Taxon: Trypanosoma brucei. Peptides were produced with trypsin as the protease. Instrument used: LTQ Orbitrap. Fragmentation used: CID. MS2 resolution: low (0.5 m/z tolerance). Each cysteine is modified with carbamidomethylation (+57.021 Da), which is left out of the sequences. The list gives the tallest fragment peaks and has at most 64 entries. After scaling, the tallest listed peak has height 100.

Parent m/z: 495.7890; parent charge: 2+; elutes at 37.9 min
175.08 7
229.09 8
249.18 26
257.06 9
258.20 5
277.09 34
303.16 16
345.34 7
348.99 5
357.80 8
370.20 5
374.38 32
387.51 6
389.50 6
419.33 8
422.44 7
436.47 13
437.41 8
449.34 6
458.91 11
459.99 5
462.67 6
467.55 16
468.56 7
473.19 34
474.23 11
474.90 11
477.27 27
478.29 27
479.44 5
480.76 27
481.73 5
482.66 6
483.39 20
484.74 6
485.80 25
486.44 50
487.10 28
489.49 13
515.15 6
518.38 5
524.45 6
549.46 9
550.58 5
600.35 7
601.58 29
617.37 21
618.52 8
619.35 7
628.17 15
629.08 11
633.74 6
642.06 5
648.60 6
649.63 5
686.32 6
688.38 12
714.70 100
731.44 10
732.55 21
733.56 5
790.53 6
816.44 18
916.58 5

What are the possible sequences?
- SLSGKQSKR - 0.95

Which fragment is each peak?
175.08 [y1] | 303.16 [y2] | 518.38 [y4] | 790.53 [y7] | 473.19 [b5] | 688.38 [b7] | 816.44 [b8] | 686.32 [y6-NH3] | 486.44 [prec-H2O++] | 474.23 [b5 iso1]

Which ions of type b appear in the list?
b5, b7 and b8.